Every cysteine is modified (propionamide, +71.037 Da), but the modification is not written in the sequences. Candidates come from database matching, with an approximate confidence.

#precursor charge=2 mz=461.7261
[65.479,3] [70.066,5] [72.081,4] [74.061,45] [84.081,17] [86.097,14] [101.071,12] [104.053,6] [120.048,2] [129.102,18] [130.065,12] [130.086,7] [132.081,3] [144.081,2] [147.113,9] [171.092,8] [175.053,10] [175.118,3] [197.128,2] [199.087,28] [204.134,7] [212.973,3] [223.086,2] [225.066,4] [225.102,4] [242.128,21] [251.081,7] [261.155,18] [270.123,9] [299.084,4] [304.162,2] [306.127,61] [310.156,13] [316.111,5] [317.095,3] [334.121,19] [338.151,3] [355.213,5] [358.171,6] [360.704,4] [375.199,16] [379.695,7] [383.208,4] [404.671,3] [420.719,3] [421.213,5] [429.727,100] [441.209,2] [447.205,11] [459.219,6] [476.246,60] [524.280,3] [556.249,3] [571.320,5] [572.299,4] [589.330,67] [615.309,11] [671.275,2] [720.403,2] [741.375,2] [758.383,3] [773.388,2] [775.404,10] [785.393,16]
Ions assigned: y1 at 147.113, y2 at 204.134, y3 at 261.155, y4 at 375.199, y5 at 476.246, y6 at 589.330, y7 at 775.404, b2 at 334.121, b3 at 447.205, y1-18 at 129.102, y1-17 at 130.086, y4-17 at 358.171, y5-17 at 459.219, y6-18 at 571.320, y6-17 at 572.299, y7-17 at 758.383, y7-17(2+) at 379.695, b2-64 at 270.123, b2-18 at 316.111, b3-64 at 383.208, a1 at 120.048, a2 at 306.127, precursor-64(2+) at 429.727, Imm-T at 74.061, Imm-K-17 at 84.081, Imm-L/I at 86.097, Imm-M at 104.053
Putative peptide: M(+15.99)WITNGGK
Confidence in the match: 0.99
Other possibilities: none
Elemental formula: C40H63N11O12S
Calculated mass: 921.4378 Da
Mass error: -0.2 ppm
Cleavages seen: 7 of 7
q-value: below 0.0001
Protein: Medium-chain specific acyl-CoA dehydrogenase, mitochondrial (ACADM, Q3SZB4)
Residues: 190-197
Organism: Bos taurus
Precursor neutral mass: 921.438 Da
Order taken from the database: none

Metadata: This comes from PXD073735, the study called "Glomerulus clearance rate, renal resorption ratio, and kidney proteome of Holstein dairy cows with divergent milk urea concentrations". The sample comes from Bos taurus. Sample details: strain: German Holstein; material: kidney cortex and medulla; medium: total mixed ration, 15% crude protein. Cleaved with trypsin. Spectrometer: Q Exactive HF.